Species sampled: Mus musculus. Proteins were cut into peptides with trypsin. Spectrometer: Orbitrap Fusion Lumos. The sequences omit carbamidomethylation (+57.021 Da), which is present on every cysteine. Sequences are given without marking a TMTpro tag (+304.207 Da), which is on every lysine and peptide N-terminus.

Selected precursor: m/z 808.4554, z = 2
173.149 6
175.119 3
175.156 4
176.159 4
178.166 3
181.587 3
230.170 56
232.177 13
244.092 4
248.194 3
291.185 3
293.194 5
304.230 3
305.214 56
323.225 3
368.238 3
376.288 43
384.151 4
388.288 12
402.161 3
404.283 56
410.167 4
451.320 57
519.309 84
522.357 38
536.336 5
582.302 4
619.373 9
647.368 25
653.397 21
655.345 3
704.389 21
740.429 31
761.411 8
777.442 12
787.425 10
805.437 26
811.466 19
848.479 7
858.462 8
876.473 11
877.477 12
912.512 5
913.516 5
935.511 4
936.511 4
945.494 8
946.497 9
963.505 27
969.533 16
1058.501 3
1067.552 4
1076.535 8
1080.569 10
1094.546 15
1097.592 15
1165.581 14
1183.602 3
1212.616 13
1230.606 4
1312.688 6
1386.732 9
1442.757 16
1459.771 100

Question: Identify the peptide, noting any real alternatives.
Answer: VDQGTASMAK - high, 99%

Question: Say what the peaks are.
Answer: 244.092 int DQ | 305.214 cleaved tag | 376.288 a1 | 402.161 int DQGT | 404.283 b1 | 451.320 y1 | 519.309 b2 | 522.357 y2 | 619.373 a3 | 647.368 b3 | 653.397 y3 | 704.389 b4 | 740.429 y4 | 777.442 a5 | 787.425 b5-H2O | 805.437 b5 | 811.466 y5 | 848.479 a6 | 858.462 b6-H2O | 876.473 b6 | 877.477 b6 iso1 | 912.512 y6 | 913.516 y6 iso1 | 935.511 a7 | 936.511 a7 iso1 | 945.494 b7-H2O | 946.497 b7-H2O iso1 | 963.505 b7 | 969.533 y7 | 1076.535 b8-H2O | 1080.569 y8-NH3 | 1094.546 b8 | 1097.592 y8 | 1165.581 b9 | 1212.616 y9

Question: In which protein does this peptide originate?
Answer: Isoform 2 of Inhibitor of nuclear factor kappa-B kinase-interacting protein (Ikbip, Q9DBZ1-2), residues 154 to 163.

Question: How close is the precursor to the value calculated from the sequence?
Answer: The m/z should be 808.4521 in theory, so the error is +4.1 ppm.